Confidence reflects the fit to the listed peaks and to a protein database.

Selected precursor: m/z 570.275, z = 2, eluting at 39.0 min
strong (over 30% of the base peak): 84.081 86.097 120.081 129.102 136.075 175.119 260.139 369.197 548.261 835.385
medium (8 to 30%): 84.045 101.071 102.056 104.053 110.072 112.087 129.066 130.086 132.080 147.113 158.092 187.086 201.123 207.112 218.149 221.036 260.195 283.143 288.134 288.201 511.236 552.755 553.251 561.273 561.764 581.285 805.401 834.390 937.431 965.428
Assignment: TWDRFQMR
ID confidence: 0.99
Chemical formula: C50H74N16O13S
Bond coverage: 5 of 7
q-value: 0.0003
Source protein: Small ribosomal subunit protein uS10 (RPS20, P60866)
Taxon: Homo sapiens
Measured neutral mass: 1138.535 Da
Explained peaks: 84.05 is immonium Q-17, 101.07 is immonium Q, 104.05 is immonium M, 112.09 is immonium R-17, 120.08 is immonium F, 158.09 is y1-17, 175.12 is y1, 260.14 is a2, 288.13 is b2, 369.20 is y5^2, 511.24 is y7-17^2, 561.27 is parent-18^2, 561.76 is parent-17^2, 581.29 is y4, 834.39 is b6, 835.39 is y6-17, 937.43 is a7, 965.43 is b7

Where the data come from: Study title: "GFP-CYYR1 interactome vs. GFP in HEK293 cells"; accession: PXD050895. The biological material was derived from Homo sapiens. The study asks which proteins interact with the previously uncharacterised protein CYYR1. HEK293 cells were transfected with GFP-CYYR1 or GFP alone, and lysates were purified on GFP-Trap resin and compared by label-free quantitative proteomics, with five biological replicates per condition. Sample conditions: strain: HEK293; material: cell lysate; extract: GFP-Trap affinity pull-down. The proteins were cleaved with trypsin. Recorded with HCD fragmentation (instrument: Q Exactive HF-X).